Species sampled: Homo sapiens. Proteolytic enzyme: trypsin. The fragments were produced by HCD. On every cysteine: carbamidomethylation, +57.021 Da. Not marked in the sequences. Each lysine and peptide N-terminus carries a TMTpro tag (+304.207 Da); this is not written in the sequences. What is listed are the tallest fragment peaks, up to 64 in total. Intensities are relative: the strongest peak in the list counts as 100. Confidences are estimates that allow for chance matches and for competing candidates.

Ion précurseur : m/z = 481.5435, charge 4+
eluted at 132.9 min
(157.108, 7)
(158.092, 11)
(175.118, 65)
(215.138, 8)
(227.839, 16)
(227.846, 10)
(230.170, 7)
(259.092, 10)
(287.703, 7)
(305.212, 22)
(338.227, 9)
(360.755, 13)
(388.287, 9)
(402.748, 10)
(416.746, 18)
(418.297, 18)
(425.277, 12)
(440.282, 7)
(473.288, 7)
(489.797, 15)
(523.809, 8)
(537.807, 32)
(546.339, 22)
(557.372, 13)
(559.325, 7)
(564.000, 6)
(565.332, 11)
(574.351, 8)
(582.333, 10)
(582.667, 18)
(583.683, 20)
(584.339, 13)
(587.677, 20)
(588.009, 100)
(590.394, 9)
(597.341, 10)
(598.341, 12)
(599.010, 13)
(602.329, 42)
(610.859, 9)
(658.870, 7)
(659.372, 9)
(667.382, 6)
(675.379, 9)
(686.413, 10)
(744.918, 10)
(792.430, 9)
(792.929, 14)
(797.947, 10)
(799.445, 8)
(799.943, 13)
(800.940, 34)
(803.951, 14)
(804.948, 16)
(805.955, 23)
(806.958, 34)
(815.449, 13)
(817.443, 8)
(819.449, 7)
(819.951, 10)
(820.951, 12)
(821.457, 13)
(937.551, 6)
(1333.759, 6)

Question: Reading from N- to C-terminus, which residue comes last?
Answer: R (arginine).

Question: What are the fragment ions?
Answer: y1-H2O = 157.108; y1-NH3 = 158.092; y1 = 175.118; b2(2+) = 287.703; cleaved tag = 305.212; y3(2+) = 360.755; b4(2+) = 416.746; b1 = 418.297; y4(2+) = 425.277; b5(2+) = 473.288; y5(2+) = 489.797; b6(2+) = 537.807; y6(2+) = 546.339; b2-NH3 = 557.372; b9(3+) = 583.683; y2-NH3 = 590.394; b7(2+) = 602.329; y7(2+) = 610.859; b8(2+) = 658.870; b8(2+)+i = 659.372; y8(2+) = 675.379; b3-NH3 = 686.413; y9-NH3(2+) = 744.918; b4-NH3 = 815.449

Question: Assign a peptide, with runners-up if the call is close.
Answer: LREEIEELKR (prob. 99%)

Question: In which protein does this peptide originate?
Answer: General vesicular transport factor p115 (USO1, O60763), residues 735 to 744.